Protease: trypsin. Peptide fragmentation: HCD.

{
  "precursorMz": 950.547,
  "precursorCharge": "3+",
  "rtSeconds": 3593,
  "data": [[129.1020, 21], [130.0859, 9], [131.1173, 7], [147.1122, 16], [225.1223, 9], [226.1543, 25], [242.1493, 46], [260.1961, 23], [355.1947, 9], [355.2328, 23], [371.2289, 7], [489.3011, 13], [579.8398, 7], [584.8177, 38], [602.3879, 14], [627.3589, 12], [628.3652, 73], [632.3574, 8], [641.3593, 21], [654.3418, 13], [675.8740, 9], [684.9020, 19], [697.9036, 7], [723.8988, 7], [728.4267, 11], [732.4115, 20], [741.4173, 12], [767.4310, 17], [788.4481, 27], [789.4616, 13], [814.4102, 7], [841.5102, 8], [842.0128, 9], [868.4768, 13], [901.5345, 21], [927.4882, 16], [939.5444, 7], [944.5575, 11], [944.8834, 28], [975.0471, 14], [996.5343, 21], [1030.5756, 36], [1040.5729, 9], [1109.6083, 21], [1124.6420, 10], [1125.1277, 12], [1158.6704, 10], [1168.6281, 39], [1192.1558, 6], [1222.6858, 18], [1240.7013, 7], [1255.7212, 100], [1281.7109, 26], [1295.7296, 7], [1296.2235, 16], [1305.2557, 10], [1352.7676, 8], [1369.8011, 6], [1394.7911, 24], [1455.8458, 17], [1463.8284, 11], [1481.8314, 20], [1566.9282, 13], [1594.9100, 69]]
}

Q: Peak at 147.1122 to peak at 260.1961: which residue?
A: Gap: 113.0839 | Match: leucine or isoleucine (L/I) | Residue mass: 113.0841

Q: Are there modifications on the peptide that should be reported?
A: No.

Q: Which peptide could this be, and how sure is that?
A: LQILSLRDNDLISLPKEIGELTQLK, 99%

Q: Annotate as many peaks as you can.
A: 1255.7212 y11, 628.3652 y11^2, 1594.9100 b14, 242.1493 b2, 1168.6281 b10, 584.8177 b10^2, 1030.5756 y9, 788.4481 y7, 1281.7109 b11, 226.1543 PK internal, 1394.7911 b12, 260.1961 y2, 355.2328 b3, 129.1020 y1-H2O, 641.3593 b11^2, 901.5345 y8, 732.4115 b13-H2O^2, 1481.8314 b13, 684.9020 y12^2, 1222.6858 b22-H2O^2, 1455.8458 y13, 147.1122 y1, 1296.2235 y23-NH3^2, 975.0471 b17^2, 602.3879 y5, 489.3011 y4, 654.3418 PKEIGE internal, 741.4173 b13^2, 1463.8284 b13-H2O, 728.4267 y13^2, 1158.6704 y10, 842.0128 y15^2 13C, 225.1223 b2-NH3, 130.0859 y1-NH3, 355.1947 PKE internal, 632.3574 b11-H2O^2, 841.5102 y15^2, 371.2289 y3-NH3, 579.8398 y10^2, 697.9036 b12^2, 1295.7296 b23^2

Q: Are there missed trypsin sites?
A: missed=2; after R7 and K16.

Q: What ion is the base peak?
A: mz=1255.7212; ion=y11; description=the last 11 residues (PKEIGELTQLK), charge 1+